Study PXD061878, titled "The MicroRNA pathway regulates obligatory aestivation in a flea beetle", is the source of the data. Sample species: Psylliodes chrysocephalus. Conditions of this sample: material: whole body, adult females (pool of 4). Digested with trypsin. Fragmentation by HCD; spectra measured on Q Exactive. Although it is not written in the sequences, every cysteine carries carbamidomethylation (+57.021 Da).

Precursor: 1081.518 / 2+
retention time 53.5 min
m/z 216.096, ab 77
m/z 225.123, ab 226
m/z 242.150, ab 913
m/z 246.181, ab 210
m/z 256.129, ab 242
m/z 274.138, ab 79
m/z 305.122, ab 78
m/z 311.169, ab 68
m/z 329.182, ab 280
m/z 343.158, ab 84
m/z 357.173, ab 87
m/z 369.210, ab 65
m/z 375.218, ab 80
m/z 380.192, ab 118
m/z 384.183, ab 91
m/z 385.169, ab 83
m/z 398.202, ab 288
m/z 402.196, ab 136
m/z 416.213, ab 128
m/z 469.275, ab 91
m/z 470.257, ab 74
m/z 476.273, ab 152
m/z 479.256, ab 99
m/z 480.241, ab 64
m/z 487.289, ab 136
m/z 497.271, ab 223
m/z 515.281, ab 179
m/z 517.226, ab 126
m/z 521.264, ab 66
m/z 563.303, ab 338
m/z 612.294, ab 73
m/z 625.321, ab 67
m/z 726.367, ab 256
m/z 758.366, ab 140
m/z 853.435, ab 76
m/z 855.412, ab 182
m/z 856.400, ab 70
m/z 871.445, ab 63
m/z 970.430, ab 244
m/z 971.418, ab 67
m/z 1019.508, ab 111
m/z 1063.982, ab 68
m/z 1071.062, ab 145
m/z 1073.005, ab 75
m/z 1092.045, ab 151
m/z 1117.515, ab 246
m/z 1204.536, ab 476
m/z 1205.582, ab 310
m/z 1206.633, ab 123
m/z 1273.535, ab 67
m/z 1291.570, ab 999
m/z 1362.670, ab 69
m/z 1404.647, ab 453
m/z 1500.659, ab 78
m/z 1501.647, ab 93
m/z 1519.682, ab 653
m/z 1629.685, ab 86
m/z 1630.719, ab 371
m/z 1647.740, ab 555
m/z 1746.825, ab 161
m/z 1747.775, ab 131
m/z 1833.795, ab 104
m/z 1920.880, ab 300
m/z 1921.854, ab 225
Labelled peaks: 216.10 (internal QS) | 225.12 (b2-NH3) | 242.15 (b2) | 246.18 (y2) | 256.13 (internal SSV-H2O) | 274.14 (internal SSV) | 311.17 (b3-H2O) | 329.18 (b3) | 375.22 (y3) | 398.20 (b4-H2O) | 402.20 (internal QSSV) | 416.21 (b4) | 476.27 (y4) | 487.29 (a5) | 497.27 (b5-H2O) | 515.28 (b5) | 563.30 (y5) | 726.37 (y6) | 758.37 (b7) | 853.44 (b8-H2O) | 855.41 (y7) | 871.45 (b8) | 970.43 (y8) | 1073.01 (precursor-NH3^2) | 1117.52 (y9) | 1204.54 (y10) | 1291.57 (y11) | 1404.65 (y12) | 1519.68 (y13) | 1630.72 (y14-NH3) | 1647.74 (y14) | 1746.83 (y15) | 1920.88 (y17)
Top hit: LQSSVQDLSSFDEYSTEVK
Conf.: fairly high, 90%
Mods: none | Elemental formula: C93H144N22O37 | Calculated monoisotopic mass: 2161.0063 Da | Explained intensity: 74% | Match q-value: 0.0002 | Species: Psylliodes chrysocephalus | Measured neutral mass: 2161.021 Da | Order not shown by the fragments: L1-Q2, V18-K19